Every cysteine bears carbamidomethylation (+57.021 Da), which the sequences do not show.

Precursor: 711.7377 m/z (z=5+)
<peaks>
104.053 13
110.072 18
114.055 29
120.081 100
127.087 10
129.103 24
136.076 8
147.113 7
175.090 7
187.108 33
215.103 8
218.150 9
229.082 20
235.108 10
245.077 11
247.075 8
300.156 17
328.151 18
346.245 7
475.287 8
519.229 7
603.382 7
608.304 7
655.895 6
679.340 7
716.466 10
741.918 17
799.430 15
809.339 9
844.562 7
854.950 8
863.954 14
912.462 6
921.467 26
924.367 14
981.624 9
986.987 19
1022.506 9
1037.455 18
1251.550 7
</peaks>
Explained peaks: y1 at 147.113 | y2 at 218.150 | y3 at 346.245 | y4 at 475.287 | y5 at 603.382 | y6 at 716.466 | y7 at 844.562 | y8 at 981.624 | y11²⁺ at 655.895 | y13²⁺ at 741.918 | y14²⁺ at 799.430 | y15²⁺ at 863.954 | y16²⁺ at 921.467 | y17²⁺ at 986.987 | y18²⁺ at 1022.506 | b1 at 114.055 | b2 at 229.082 | b3 at 328.151 | y1-H2O at 129.103 | y15-H2O²⁺ at 854.950 | y16-H2O²⁺ at 912.462 | a3 at 300.156 | internal-DV-CO at 187.108 | internal-DV at 215.103 | internal-ED at 245.077 | internal-MD at 247.075 | imm M at 104.053 | imm H at 110.072 | imm F at 120.081
Peptide: (+42.01)-ADVLDLHEAGGEDFAMDEDGDESIHKLKEKAK
Match confidence: 99%
Molecular formula: C151H236N40O57S | Mass error: +0.1 ppm | Intensity explained: 82% | Organism: Homo sapiens | Neutral mass: 3553.652 Da | Order not shown by the fragments: L4-F14, G20-D21, E22-I24

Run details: Sample species: Homo sapiens. Recorded for this sample: material: peripheral blood mononuclear cells; treatment: inflammatory stimulation; extract: nuclear proteins; method: Q Exactive LC-MS/MS. For digestion, trypsin was used. Fragmented by HCD.